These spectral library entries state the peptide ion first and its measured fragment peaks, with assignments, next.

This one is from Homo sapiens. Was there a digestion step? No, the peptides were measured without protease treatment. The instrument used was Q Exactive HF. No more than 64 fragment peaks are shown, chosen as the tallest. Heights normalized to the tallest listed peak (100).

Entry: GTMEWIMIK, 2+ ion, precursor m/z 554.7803
- mz:83.097 ab:6
- mz:83.680 ab:38
- mz:83.686 ab:19
- mz:86.061 ab:11
- mz:86.097 ab:49 <immonium L/I>
- mz:90.073 ab:6
- mz:91.624 ab:5
- mz:93.158 ab:7
- mz:97.710 ab:5
- mz:103.369 ab:7
- mz:104.053 ab:100 <immonium M>
- mz:113.071 ab:13
- mz:119.659 ab:6
- mz:120.081 ab:8
- mz:129.102 ab:7 <y1-H2O>
- mz:130.086 ab:22 <y1-NH3>
- mz:130.725 ab:10
- mz:130.737 ab:23
- mz:130.752 ab:44
- mz:130.763 ab:27
- mz:141.066 ab:9 <b2-H2O>
- mz:147.113 ab:37 <y1>
- mz:159.076 ab:26 <b2>
- mz:159.092 ab:11 <immonium W>
- mz:159.307 ab:7
- mz:184.073 ab:7
- mz:210.286 ab:6
- mz:233.095 ab:13 <internal-TM>
- mz:234.529 ab:7
- mz:245.131 ab:7 <internal-IM>
- mz:249.124 ab:11
- mz:260.197 ab:25 <y2>
- mz:261.090 ab:34 <internal-ME>
- mz:261.155 ab:45
- mz:272.106 ab:26 <b3-H2O>
- mz:277.119 ab:65
- mz:279.170 ab:9
- mz:300.170 ab:15 <internal-WI>
- mz:316.129 ab:7 <internal-EW>
- mz:317.168 ab:8
- mz:390.109 ab:8
- mz:391.237 ab:46 <y3>
- mz:408.855 ab:7
- mz:410.729 ab:9
- mz:429.213 ab:15 <internal-EWI>
- mz:431.212 ab:16 <internal-WIM>
- mz:447.170 ab:11 <internal-MEW>
- mz:470.407 ab:8
- mz:504.321 ab:13 <y4>
- mz:560.253 ab:32 <internal-MEWI>
- mz:690.397 ab:78 <y5>
- mz:819.445 ab:55 <y6>
- mz:851.580 ab:10
- mz:884.648 ab:11
- mz:935.505 ab:11
- mz:950.485 ab:38 <y7>
- mz:964.211 ab:13
- mz:1053.979 ab:13
ID confidence: confident, 99%

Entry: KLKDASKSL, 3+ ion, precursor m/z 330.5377
- mz:70.066 ab:9
- mz:72.082 ab:30
- mz:83.664 ab:4
- mz:83.671 ab:7
- mz:83.678 ab:4
- mz:84.045 ab:4
- mz:84.081 ab:100 <immonium K-NH3>
- mz:86.097 ab:51 <immonium L/I>
- mz:88.040 ab:5 <immonium D>
- mz:90.056 ab:2
- mz:90.092 ab:5
- mz:102.055 ab:3
- mz:110.072 ab:8
- mz:115.175 ab:2
- mz:129.102 ab:77
- mz:130.721 ab:4
- mz:130.736 ab:10
- mz:130.749 ab:7
- mz:132.102 ab:6 <y1>
- mz:142.087 ab:2
- mz:171.113 ab:2
- mz:173.129 ab:2
- mz:181.061 ab:2
- mz:197.165 ab:3
- mz:201.124 ab:2 <y2-H2O>
- mz:209.003 ab:2
- mz:216.134 ab:11
- mz:217.082 ab:14
- mz:218.150 ab:14
- mz:219.134 ab:4 <y2>
- mz:225.159 ab:2 <b2-NH3>
- mz:228.171 ab:2
- mz:234.645 ab:6 <b4-NH3 2+>
- mz:242.186 ab:3 <b2>
- mz:245.076 ab:6
- mz:251.150 ab:6
- mz:254.011 ab:7
- mz:256.003 ab:9
- mz:284.008 ab:5
- mz:288.980 ab:17
- mz:289.061 ab:5
- mz:308.078 ab:7
- mz:317.219 ab:5
- mz:324.862 ab:9 <precursor-NH3 3+>
- mz:356.193 ab:2
- mz:380.209 ab:2
- mz:381.189 ab:2
- mz:397.208 ab:3
- mz:414.260 ab:3
- mz:416.286 ab:3
- mz:430.252 ab:4
- mz:434.260 ab:2 <y4>
- mz:450.274 ab:2
- mz:488.546 ab:2
- mz:489.229 ab:3
- mz:505.299 ab:3 <y5>
- mz:522.946 ab:5
- mz:595.125 ab:11
- mz:613.136 ab:22
- mz:613.172 ab:8
- mz:620.325 ab:10 <y6>
- mz:643.373 ab:2 <b6>
- mz:748.419 ab:16 <y7>
- mz:926.565 ab:7
ID confidence: confident, 99%

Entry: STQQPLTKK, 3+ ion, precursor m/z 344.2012
- mz:72.082 ab:20
- mz:74.061 ab:66 <y1 2+>
- mz:83.706 ab:34
- mz:84.045 ab:57 <immonium Q-NH3>
- mz:84.081 ab:51 <immonium K-NH3>
- mz:86.097 ab:60 <immonium L/I>
- mz:88.317 ab:5
- mz:98.061 ab:17
- mz:101.071 ab:27 <immonium Q>
- mz:102.056 ab:5
- mz:105.172 ab:5
- mz:111.965 ab:5
- mz:113.931 ab:5
- mz:116.071 ab:57
- mz:118.087 ab:7
- mz:119.665 ab:6
- mz:129.066 ab:26
- mz:129.103 ab:100 <y1-H2O>
- mz:130.086 ab:31 <y1-NH3>
- mz:130.777 ab:18
- mz:130.789 ab:52
- mz:130.803 ab:10
- mz:131.082 ab:6
- mz:133.447 ab:5
- mz:136.076 ab:7
- mz:143.082 ab:27
- mz:145.097 ab:6
- mz:147.113 ab:34 <y1>
- mz:161.092 ab:28 <a2>
- mz:168.392 ab:6
- mz:171.077 ab:8 <b2-H2O>
- mz:175.119 ab:26
- mz:183.150 ab:9
- mz:187.108 ab:8
- mz:189.087 ab:18 <b2>
- mz:207.777 ab:5
- mz:209.093 ab:8
- mz:209.738 ab:20
- mz:212.103 ab:8
- mz:222.529 ab:5
- mz:230.150 ab:38
- mz:240.098 ab:12
- mz:275.208 ab:11 <y2>
- mz:282.673 ab:10
- mz:293.700 ab:13 <y5 2+>
- mz:304.858 ab:6
- mz:335.705 ab:6
- mz:349.216 ab:8 <y6-NH3 2+>
- mz:352.065 ab:7
- mz:376.257 ab:12 <y3>
- mz:391.548 ab:6
- mz:404.241 ab:6
- mz:405.233 ab:7
- mz:412.754 ab:26 <y7-H2O 2+>
- mz:413.245 ab:12 <y7-NH3 2+>
- mz:440.288 ab:8 <internal-PLTK>
- mz:489.296 ab:6
- mz:489.339 ab:8 <y4>
- mz:523.156 ab:12
- mz:537.625 ab:9
- mz:568.386 ab:8 <y5-H2O>
- mz:586.393 ab:53 <y5>
- mz:1029.618 ab:95
- mz:1031.522 ab:9
ID confidence: confident, 99%

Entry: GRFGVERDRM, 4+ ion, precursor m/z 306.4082
- mz:86.097 ab:3
- mz:112.087 ab:6 <immonium R-NH3>
- mz:115.087 ab:3
- mz:120.081 ab:67 <immonium F>
- mz:129.102 ab:22
- mz:130.728 ab:6
- mz:130.740 ab:18
- mz:130.752 ab:6
- mz:132.102 ab:28
- mz:138.067 ab:2
- mz:175.119 ab:2
- mz:183.102 ab:2
- mz:195.616 ab:3
- mz:197.104 ab:38 <b2-NH3>
- mz:201.113 ab:12
- mz:205.101 ab:2
- mz:207.099 ab:2
- mz:213.993 ab:7
- mz:214.130 ab:23 <b2>
- mz:225.113 ab:3
- mz:226.129 ab:4
- mz:226.155 ab:3
- mz:227.632 ab:3
- mz:230.011 ab:16
- mz:232.003 ab:24
- mz:245.151 ab:2
- mz:256.003 ab:2
- mz:264.980 ab:100
- mz:272.022 ab:3
- mz:274.014 ab:14
- mz:279.143 ab:4
- mz:284.009 ab:39
- mz:288.148 ab:19 <y7 3+>
- mz:288.181 ab:3
- mz:289.106 ab:3
- mz:291.672 ab:8
- mz:333.203 ab:3 <a3>
- mz:344.664 ab:11 <y5-H2O 2+>
- mz:345.522 ab:3
- mz:357.680 ab:2
- mz:361.198 ab:7 <b3>
- mz:366.695 ab:7
- mz:390.225 ab:4 <a4>
- mz:418.220 ab:12 <b4>
- mz:485.282 ab:2
- mz:505.248 ab:3 <y8 2+>
- mz:522.964 ab:3
- mz:557.269 ab:4
- mz:560.265 ab:4 <y4-NH3>
- mz:565.313 ab:2
- mz:582.337 ab:17
- mz:624.015 ab:2
- mz:674.357 ab:14
- mz:675.991 ab:3
- mz:689.304 ab:9 <y5-NH3>
- mz:706.329 ab:44 <y5>
- mz:731.379 ab:36
- mz:805.397 ab:23 <y6>
- mz:862.421 ab:37 <y7>
- mz:924.256 ab:2
- mz:1053.952 ab:4
- mz:1093.052 ab:3
- mz:1165.583 ab:10 <y9>
- mz:1216.163 ab:4
ID confidence: confident, 99%